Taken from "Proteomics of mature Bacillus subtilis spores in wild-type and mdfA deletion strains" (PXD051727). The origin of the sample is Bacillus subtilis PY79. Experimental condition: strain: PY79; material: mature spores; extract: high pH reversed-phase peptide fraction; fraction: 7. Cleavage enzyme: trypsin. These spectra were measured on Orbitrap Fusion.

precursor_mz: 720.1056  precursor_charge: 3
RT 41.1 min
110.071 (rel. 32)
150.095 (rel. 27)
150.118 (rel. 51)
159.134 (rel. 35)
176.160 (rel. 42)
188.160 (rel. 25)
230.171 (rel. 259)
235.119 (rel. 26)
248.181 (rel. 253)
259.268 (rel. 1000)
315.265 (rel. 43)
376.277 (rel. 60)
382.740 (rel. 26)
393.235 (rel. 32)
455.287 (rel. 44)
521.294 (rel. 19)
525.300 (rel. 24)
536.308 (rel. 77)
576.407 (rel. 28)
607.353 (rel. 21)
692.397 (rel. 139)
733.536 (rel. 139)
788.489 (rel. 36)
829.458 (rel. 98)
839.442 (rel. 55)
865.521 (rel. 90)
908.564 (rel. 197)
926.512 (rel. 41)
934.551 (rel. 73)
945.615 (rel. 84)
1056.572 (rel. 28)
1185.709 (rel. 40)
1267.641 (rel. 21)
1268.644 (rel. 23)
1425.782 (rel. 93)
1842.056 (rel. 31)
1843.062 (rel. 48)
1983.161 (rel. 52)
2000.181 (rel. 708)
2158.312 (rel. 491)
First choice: [TMT6plex]-YQTSK[TMT6plex]FPDK[TMT6plex]K[TMT6plex] - 90%
Calculated mass: 2157.2969 Da; Mass error: -0.9 ppm; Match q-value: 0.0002; Protein match: Putative carbonic anhydrase YtiB (ytiB, O34872); Location: 23-32; Taxon: Bacillus subtilis; Neutral mass: 2157.295 Da
Peak identities: 230.171 cleaved tag, 376.277 y1, 393.235 b1, 521.294 b2, 607.353 b6++, 733.536 y2, 945.615 y4, 1425.782 b8, 2158.312 parent